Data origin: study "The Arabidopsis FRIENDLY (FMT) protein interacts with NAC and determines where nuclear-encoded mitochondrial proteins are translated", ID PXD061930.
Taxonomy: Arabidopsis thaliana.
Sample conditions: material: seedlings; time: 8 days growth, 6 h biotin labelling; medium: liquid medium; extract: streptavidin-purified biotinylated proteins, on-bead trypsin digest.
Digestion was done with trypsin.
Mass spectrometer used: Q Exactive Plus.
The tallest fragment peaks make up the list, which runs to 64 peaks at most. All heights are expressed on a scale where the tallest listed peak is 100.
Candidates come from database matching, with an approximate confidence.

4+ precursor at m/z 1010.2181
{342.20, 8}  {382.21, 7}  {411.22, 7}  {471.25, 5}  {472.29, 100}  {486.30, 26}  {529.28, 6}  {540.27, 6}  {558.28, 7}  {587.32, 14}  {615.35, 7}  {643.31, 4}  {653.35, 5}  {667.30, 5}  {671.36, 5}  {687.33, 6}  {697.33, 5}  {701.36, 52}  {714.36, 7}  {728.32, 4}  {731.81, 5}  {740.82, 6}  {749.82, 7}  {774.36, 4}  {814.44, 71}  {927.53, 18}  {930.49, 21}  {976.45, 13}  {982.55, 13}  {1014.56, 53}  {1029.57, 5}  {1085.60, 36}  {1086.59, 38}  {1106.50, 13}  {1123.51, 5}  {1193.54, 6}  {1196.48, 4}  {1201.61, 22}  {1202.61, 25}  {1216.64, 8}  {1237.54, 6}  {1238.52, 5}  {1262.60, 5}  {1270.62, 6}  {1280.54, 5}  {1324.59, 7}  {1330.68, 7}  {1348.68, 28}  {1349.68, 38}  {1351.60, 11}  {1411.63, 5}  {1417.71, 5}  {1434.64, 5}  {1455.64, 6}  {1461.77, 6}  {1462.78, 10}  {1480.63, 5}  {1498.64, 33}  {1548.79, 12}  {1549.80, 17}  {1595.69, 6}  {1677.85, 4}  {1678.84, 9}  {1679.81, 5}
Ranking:
#1 SSKPESASGSSTSSAM[+15.9949]PGLNFNAFDFSNMASILNDPSIR (0.99)
PTMs: oxidation on M16; Formula: C170H265N47O63S2; Mass error: +0.4 ppm; Intensity explained: 60%; Observed mass: 4036.843 Da; Order not fixed by the main ion series: S1-A7, G9-T12, S14-A15, G18-F24, P36-R39
What each peak is:
- y4, 472.29
- y5, 587.32
- y6, 701.36
- y7, 814.44
- y8, 927.53
- y9, 1014.56
- y10, 1085.60
- y11, 1216.64
- y12, 1330.68
- y13, 1417.71
- y15, 1679.81
- y23^2+, 1270.62
- b7, 687.33
- b8, 774.36
- b12, 1106.50
- b13, 1193.54
- b15, 1351.60
- b16, 1498.64
- b16^2+, 749.82
- b17, 1595.69
- b25^2+, 1237.54
- b28^2+, 1411.63
- b4-H2O, 382.21
- b15-H2O^2+, 667.30
- b16-CH4SO, 1434.64
- b16-H2O, 1480.63
- b16-H2O^2+, 740.82
- int. PGLNF, 529.28
- y10 M+1, 1086.59
Likely co-fragmented peptide: VEIESLFDGVDLSEPLTR (2+), giving b3 342.20, b4 471.25, y4 486.30, b5 558.28, y5 615.35, b6 671.36, y8 930.49, y11 1201.61, y12 1348.68, y13 1461.77, y14 1548.79, y15 1677.85